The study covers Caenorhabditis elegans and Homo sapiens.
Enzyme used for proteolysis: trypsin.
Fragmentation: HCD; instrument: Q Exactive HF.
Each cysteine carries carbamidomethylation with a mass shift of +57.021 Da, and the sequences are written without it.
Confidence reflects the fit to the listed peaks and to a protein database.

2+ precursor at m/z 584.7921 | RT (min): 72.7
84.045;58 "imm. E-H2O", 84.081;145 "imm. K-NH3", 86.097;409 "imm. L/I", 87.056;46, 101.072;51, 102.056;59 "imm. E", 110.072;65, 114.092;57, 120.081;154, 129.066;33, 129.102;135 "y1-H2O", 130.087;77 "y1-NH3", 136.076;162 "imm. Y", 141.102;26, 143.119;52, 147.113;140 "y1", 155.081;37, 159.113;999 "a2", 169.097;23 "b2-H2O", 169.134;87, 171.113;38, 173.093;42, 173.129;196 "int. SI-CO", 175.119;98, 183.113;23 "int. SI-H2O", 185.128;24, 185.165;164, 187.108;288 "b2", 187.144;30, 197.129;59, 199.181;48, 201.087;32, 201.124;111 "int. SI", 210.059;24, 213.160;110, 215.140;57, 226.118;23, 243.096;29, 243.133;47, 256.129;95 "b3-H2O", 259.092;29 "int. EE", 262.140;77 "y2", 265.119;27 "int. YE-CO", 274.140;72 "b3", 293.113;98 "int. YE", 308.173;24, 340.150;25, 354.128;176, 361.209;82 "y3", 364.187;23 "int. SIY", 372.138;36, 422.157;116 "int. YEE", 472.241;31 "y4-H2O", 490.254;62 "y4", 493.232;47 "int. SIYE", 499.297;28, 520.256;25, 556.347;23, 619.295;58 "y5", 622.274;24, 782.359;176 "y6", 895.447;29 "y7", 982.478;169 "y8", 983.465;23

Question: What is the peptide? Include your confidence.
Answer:
* SVSIYEEVDK - 0.99